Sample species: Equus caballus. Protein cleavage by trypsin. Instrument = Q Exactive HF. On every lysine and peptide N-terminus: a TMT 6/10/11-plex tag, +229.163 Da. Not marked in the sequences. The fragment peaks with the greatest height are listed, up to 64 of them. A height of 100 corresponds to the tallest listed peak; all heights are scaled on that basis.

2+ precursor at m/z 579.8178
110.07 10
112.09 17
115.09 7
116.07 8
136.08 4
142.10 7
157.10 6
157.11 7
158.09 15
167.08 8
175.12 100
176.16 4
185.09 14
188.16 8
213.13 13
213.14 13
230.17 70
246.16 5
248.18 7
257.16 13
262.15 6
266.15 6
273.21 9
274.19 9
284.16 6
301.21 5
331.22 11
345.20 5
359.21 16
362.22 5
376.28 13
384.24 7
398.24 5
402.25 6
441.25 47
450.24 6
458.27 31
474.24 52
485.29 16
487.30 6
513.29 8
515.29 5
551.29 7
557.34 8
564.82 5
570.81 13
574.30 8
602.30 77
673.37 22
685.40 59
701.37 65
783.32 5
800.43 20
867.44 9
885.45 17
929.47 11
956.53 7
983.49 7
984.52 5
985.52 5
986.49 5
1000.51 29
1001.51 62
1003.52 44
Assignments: imm R-NH3 (112.09), int(PS-CO) (157.10), y1-H2O (157.11), y1-NH3 (158.09), int(PS-H2O) (167.08), y1 (175.12), int(PS) (185.09), whole tag (230.17), y2-NH3 (257.16), int(VPS-H2O) (266.15), y2 (274.19), int(VPS) (284.16), a1 (331.22), b1 (359.21), y4-NH3 (441.25), y4 (458.27), b2 (474.24), y5 (557.34), prec-H2O 2+ (570.81), a3 (574.30), b3 (602.30), a4 (673.37), y6 (685.40), b4 (701.37), y7 (800.43), b6-H2O (867.44), b6 (885.45), a7 (956.53), b7 (984.52), b7 isotope (985.52)
Best match: EDQVPSVR (99%)
Mods: only the fixed ones
Mass error: -2.8 ppm
Bond coverage: 6 of 7
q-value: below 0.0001
Protein match: Phosphorylase b kinase regulatory subunit (PHKA1, A0A3Q2IC82)
Organism: Equus caballus
Observed mass: 1157.621 Da